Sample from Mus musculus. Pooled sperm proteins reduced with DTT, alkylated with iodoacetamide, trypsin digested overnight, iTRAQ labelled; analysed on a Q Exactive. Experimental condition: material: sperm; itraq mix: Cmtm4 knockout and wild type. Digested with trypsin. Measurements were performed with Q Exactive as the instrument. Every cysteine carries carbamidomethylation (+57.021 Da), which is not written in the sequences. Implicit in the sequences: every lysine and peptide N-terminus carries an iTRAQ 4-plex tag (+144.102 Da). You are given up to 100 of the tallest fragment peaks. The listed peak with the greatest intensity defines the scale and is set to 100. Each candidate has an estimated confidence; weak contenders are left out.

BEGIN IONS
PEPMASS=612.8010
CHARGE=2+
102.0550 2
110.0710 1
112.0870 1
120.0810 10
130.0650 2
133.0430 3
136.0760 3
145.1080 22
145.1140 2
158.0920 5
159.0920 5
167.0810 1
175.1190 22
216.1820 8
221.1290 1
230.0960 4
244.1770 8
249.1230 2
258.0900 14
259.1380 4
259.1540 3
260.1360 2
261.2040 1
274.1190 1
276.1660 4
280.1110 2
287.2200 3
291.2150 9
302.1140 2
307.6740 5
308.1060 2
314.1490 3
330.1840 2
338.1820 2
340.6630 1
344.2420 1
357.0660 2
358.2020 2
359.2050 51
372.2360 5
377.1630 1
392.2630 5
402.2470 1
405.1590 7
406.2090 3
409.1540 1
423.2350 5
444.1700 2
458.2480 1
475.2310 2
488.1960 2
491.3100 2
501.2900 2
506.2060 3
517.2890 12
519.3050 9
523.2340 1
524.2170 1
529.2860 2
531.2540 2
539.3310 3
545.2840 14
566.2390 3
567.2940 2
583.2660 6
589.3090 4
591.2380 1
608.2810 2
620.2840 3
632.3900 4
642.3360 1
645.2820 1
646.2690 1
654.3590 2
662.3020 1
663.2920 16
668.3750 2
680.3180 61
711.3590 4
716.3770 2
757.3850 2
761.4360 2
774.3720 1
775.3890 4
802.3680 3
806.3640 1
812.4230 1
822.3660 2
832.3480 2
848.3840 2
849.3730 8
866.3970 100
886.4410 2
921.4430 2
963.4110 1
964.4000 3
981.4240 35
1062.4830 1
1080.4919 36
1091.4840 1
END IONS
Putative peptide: VDWPCFTR (prob. 0.99)
Mods: only the fixed ones; Molecular formula: C53[13C]3H81N14[15N]O14S; Calculated mass: 1223.5879 Da; Mass error: -0.4 ppm; Cleavages seen: 7 of 7; Protein's organism: Mus musculus; Order not shown by the fragments: none
Peak identities:
| m/z | ion |
|---|---|
| 866.3970 | y6 |
| 680.3180 | y5 |
| 359.2050 | b2 |
| 981.4240 | y7 |
| 145.1080 | cleaved tag |
| 175.1190 | y1 |
| 663.2920 | y5-NH3 |
| 545.2840 | b3 |
| 258.0900 | internal PC |
| 517.2890 | a3 |
| 120.0810 | imm(F) |
| 216.1820 | a1 |
| 849.3730 | y6-NH3 |
| 244.1770 | b1 |
| 405.1590 | internal PCF |
| 583.2660 | y4 |
| 423.2350 | y3 |
| 158.0920 | y1-NH3 |
| 159.0920 | imm(W) |
| 259.1380 | y2-NH3 |
| 230.0960 | internal PC-CO |
| 276.1660 | y2 |
| 802.3680 | b5 |
| 406.2090 | y3-NH3 |
| 566.2390 | y4-NH3 |
| 506.2060 | internal PCFT |
| 964.4000 | y7-NH3 |
| 133.0430 | imm(C(cam)) |
| 444.1700 | internal WPC |
| 848.3840 | y6-H2O |
| 249.1230 | internal FT |
| 308.1060 | internal CF |
| 302.1140 | internal DW |
| 280.1110 | internal CF-CO |
| 774.3720 | a5 |
| 662.3020 | y5-H2O |
| 221.1290 | internal FT-CO |
| 274.1190 | internal DW-CO |
| 112.0870 | imm(R-NH3) |
| 340.6630 | y5(2+) |
| 642.3360 | b4 |
| 963.4110 | y7-H2O |
| 409.1540 | internal CFT |
| 591.2380 | internal WPCF |